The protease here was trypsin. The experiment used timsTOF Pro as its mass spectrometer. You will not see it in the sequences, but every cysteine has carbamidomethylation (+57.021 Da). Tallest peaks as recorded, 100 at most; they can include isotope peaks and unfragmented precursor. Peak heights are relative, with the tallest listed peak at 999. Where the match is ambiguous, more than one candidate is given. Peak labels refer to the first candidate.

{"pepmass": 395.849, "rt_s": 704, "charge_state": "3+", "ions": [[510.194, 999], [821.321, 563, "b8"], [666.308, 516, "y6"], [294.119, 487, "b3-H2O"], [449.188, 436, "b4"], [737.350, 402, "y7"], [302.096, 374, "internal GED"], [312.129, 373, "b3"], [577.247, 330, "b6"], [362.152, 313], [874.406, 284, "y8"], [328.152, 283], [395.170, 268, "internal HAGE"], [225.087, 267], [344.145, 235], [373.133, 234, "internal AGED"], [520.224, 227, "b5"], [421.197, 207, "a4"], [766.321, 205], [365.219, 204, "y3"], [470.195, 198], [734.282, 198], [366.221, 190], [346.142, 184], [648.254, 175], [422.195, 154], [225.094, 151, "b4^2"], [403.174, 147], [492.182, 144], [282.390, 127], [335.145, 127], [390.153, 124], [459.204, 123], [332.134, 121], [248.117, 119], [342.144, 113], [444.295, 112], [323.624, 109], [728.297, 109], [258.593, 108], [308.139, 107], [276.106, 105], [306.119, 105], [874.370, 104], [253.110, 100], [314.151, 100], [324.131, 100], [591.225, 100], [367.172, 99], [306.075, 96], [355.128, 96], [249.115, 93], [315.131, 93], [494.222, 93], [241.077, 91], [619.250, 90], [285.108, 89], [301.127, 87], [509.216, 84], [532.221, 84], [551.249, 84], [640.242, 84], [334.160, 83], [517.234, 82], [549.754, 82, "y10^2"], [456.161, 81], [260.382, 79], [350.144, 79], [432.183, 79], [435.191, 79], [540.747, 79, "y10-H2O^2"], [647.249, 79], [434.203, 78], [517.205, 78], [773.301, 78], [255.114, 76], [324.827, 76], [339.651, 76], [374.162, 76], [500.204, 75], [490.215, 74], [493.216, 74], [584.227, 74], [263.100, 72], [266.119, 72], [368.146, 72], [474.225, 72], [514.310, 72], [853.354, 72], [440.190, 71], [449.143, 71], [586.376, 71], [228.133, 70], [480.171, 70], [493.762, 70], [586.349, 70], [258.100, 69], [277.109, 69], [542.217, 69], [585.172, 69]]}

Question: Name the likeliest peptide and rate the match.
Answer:
* SSHHAGEDFAK (confident, 99%)

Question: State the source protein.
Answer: Lipoyl synthase (lipA, B8GW82), residues 302 to 312.

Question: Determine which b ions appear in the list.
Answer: b3, b4, b5, b6 and b8.

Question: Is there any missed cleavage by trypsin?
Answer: No, none.

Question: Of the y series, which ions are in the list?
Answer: y3, y6, y7, y8 and y10.